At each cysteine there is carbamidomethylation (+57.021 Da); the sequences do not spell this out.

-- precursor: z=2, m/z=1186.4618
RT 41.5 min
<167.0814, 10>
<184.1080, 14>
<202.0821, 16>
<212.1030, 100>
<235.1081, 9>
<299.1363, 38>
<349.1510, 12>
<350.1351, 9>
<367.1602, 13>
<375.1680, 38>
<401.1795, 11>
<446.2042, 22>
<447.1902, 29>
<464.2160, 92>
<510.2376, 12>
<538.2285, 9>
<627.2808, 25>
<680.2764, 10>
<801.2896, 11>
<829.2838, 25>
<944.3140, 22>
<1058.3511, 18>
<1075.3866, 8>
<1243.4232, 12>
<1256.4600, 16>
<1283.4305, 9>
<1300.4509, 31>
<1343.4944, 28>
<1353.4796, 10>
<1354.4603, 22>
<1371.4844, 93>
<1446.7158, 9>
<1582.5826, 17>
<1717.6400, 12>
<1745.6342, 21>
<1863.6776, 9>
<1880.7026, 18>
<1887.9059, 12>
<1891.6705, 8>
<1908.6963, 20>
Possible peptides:
  DGPMCMHDNQGGAPNYYPNSF, very high, 99%
Mods: only the fixed ones; Backbone bonds with an ion: 10 of 20; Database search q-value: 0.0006; Species: Mus musculus; Measured neutral mass: 2370.909 Da; Specificity: one end was not made by the enzyme; Order not shown by the fragments: D1-H7, Q10-G11, P14-N15, N19-F21
Peaks accounted for:
m/z 367.1602: y3 +NSF
m/z 464.2160: y4 +P
m/z 627.2808: y5 +Y
m/z 829.2838: b7
m/z 944.3140: b8 +D
m/z 1058.3511: b9 +N
m/z 1243.4232: b11 +QG
m/z 1300.4509: b12 +G
m/z 1371.4844: b13 +A
m/z 1582.5826: b15 +PN
m/z 1745.6342: b16 +Y
m/z 1908.6963: b17 +Y
m/z 235.1081: y2-H2O
m/z 349.1510: y3-H2O
m/z 350.1351: y3-NH3
m/z 446.2042: y4-H2O
m/z 447.1902: y4-NH3
m/z 1283.4305: b12-NH3
m/z 1353.4796: b13-H2O
m/z 1354.4603: b13-NH3
m/z 1891.6705: b17-NH3
m/z 801.2896: a7
m/z 1343.4944: a13
m/z 184.1080: int. PN-CO
m/z 202.0821: int. NS
m/z 212.1030: int. PN
m/z 299.1363: int. PNS
m/z 375.1680: int. PNY
m/z 538.2285: int. PNYY

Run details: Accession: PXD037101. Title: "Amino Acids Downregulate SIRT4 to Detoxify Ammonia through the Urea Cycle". This sample is of Mus musculus origin. Sample details: material: liver; extract: carbamyl-lysine peptide immunoenrichment. The proteins underwent trypsin digestion. Precursors were fragmented using HCD; instrument: Orbitrap Fusion Lumos.